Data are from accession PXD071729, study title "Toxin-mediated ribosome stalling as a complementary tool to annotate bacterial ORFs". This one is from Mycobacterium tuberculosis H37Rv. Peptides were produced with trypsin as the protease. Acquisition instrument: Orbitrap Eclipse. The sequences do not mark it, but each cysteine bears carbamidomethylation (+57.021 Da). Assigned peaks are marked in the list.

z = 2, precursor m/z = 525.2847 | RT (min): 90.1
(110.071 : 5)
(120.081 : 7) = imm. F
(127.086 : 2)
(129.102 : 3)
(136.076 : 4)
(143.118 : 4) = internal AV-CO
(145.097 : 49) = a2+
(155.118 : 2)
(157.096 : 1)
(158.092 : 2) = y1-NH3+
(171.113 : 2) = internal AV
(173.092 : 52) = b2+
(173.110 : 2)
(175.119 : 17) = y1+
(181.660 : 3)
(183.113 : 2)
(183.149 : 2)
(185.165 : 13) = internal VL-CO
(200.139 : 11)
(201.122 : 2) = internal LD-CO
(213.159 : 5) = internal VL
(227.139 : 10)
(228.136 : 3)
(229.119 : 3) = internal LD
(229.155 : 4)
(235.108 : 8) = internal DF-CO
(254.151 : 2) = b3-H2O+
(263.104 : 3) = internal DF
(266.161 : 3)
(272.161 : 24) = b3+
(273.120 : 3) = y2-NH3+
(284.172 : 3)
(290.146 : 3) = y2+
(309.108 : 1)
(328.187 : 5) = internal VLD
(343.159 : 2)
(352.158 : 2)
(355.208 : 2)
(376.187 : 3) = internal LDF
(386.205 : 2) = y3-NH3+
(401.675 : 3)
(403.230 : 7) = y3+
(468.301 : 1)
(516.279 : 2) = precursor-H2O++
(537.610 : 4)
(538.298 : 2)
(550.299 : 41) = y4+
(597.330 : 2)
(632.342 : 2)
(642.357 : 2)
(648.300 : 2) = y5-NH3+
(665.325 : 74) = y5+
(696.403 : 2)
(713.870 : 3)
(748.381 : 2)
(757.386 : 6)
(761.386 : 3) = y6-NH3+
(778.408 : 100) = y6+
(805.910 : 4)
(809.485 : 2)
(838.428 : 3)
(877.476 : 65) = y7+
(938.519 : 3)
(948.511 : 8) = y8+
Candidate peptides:
1) TAVLDFIDR: almost certain
Mods: none | Formula: C47H76N12O15 | Theoretical neutral mass: 1048.5553 Da | Mass error: -0.4 ppm | Bond coverage: 8 of 8 | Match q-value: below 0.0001 | Organism: Mycobacterium tuberculosis | Neutral mass: 1048.555 Da | Order not fixed by the main ion series: none
Further peaks fit a co-eluting peptide: NIDFPSYTSHELVEIAHK (4+), giving 228.136 b2+; 284.172 y2+; 343.159 b3+; 355.208 y3+; 696.403 y6+; 809.485 y7+